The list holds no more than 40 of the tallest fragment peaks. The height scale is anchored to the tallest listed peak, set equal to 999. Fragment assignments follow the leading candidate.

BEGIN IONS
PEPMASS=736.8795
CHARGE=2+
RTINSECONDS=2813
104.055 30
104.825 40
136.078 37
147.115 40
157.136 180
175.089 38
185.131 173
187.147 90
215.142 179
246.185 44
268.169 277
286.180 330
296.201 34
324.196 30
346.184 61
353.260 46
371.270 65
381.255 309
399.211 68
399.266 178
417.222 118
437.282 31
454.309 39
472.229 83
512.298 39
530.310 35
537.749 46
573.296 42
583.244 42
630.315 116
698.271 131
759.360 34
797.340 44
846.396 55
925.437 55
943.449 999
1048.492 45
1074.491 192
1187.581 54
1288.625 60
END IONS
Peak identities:
m/z 147.115: y1
m/z 246.185: y2
m/z 573.296: y5
m/z 630.315: y6
m/z 759.360: y7
m/z 846.396: y8
m/z 943.449: y9
m/z 472.229: y9++
m/z 1074.491: y10
m/z 537.749: y10++
m/z 1187.581: y11
m/z 1288.625: y12
m/z 185.131: b2
m/z 286.180: b3
m/z 399.266: b4
m/z 530.310: b5
m/z 925.437: y9-H2O
m/z 268.169: b3-H2O
m/z 381.255: b4-H2O
m/z 512.298: b5-H2O
m/z 157.136: a2
m/z 371.270: a4
m/z 187.147: internal IT-CO
m/z 215.142: internal IT
m/z 346.184: internal TLM
m/z 583.244: internal PSEGPD
m/z 104.055: imm(M)
Likeliest peptide: AITLMPSEGPDDVK (firm, 99%)
Molecular formula: C63H105N15O23S
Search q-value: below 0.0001
Measured neutral mass: 1471.744 Da

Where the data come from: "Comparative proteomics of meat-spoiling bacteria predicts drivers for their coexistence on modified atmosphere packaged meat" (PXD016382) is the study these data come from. Conditions of this sample: material: bacterial cells; medium: meat simulation medium; time: exponential growth phase. Enzyme: trypsin. Note that the data were acquired on Q Exactive HF-X with HCD fragmentation.